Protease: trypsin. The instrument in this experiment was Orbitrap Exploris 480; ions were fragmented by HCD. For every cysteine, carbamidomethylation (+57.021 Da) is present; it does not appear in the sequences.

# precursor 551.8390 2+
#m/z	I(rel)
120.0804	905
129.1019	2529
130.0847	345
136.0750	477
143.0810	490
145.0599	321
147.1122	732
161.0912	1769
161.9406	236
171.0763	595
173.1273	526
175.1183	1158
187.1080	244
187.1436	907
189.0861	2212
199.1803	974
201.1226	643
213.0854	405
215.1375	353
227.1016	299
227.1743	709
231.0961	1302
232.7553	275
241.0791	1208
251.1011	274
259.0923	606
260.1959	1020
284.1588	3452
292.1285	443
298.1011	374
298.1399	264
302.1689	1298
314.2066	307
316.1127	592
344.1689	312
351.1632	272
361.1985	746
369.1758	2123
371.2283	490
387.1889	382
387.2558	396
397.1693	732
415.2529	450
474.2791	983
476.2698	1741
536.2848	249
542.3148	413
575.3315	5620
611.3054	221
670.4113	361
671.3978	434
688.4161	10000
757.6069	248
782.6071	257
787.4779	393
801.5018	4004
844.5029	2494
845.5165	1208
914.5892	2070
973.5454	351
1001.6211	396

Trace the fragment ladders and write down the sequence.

Precursor at m/z 551.8390 and 2+, hence neutral mass 1101.663 Da.

Reading from the C-terminal end, the y series starts at water plus a proton (19.018):
y1 147.1122: +128.0944 = K
y2 260.1959: +113.0837 = L/I
y4 476.2698: +216.0739 = a gap that could be D + T, or E + S
y5 575.3315: +99.0617 = V
y6 688.4161: +113.0846 = L/I
y7 801.5018: +113.0857 = L/I
y8 914.5892: +113.0874 = L/I
y9 1001.6211: +87.0319 = S
Difference between MH+ and the last y ion: 101.05 = T

b series | from N-terminus | start H+ (1.007):
b2 189.0861: +188.0788 = a gap that could be G + M, or S + T
b3 302.1689: +113.0828 = L/I
b4 415.2529: +113.0840 = L/I

The steps fix TSLLLV[216.0739]LK, where a mass stands for residues that they leave open. I and L are not distinguished.

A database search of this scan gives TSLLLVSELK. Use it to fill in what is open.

- SE: calculated 216.075, observed 216.0739
Peptide mass: 1101.665 Da (calculated).

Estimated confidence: very strong
Peak assignments: 688.4161 is y6 | 575.3315 is y5 | 801.5018 is y7 | 284.1588 is b3-18 | 129.1019 is y1-18 | 189.0861 is b2 | 914.5892 is y8 | 161.0912 is a2 | 476.2698 is y4 | 302.1689 is b3 | 260.1959 is y2 | 199.1803 is int LL-28 | 147.1122 is y1 | 227.1743 is int LL | 201.1226 is int SL | 171.0763 is b2-18 | 173.1273 is int SL-28 | 371.2283 is y3-18 | 415.2529 is b4 | 671.3978 is y6-17 | 387.2558 is a4 | 1001.6211 is y9 | 670.4113 is y6-18 | 130.0847 is y1-17 | 314.2066 is int SLL | 187.1080 is int VS